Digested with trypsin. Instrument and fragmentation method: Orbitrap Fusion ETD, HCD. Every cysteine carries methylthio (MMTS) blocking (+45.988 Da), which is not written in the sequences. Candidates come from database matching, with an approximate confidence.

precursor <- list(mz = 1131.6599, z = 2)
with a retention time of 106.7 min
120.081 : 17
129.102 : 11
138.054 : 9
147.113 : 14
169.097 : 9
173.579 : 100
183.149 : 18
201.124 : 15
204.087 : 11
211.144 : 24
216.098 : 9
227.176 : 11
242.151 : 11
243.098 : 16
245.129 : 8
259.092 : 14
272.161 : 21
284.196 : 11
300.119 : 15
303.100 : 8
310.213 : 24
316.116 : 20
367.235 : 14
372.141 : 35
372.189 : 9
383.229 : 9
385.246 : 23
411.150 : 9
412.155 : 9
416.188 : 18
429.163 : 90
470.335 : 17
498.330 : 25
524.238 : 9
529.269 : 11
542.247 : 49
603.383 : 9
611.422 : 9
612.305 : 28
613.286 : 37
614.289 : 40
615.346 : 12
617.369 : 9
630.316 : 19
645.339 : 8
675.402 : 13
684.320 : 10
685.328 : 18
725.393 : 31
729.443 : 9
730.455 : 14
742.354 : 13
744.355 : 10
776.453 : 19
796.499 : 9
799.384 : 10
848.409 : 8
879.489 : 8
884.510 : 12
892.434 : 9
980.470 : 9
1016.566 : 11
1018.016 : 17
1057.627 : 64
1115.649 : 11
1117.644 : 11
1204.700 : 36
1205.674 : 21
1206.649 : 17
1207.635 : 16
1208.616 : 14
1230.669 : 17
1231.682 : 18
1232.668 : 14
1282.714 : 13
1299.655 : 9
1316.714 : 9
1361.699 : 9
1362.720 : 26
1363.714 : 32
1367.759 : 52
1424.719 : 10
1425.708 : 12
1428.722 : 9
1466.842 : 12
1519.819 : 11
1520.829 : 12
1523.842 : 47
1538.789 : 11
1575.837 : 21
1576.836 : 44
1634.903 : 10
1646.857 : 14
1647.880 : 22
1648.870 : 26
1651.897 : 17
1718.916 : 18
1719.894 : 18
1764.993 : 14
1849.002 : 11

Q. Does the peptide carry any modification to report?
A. Negative.

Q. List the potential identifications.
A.
1) ILTGLLQGVYFPALTSLLSQK - confident, 99%

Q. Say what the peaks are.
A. [(120.081, "immonium F"), (129.102, "y1-H2O"), (147.113, "y1"), (227.176, "b2"), (272.161, "internal LTG"), (284.196, "internal GLL"), (310.213, "b3-H2O"), (367.235, "b4-H2O"), (383.229, "internal PALT"), (385.246, "b4"), (470.335, "a5"), (498.330, "b5"), (611.422, "b6"), (675.402, "y6"), (725.393, "y13-NH3^2"), (776.453, "y7"), (796.499, "b8"), (1057.627, "y10"), (1204.700, "y11"), (1205.674, "b11"), (1367.759, "y12"), (1466.842, "y13"), (1523.842, "y14"), (1634.903, "y15-NH3"), (1651.897, "y15"), (1764.993, "y16")]

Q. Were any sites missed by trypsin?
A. Zero missed sites.

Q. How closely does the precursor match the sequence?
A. That is an error of +0.8 ppm, since the calculated m/z is 1131.6590.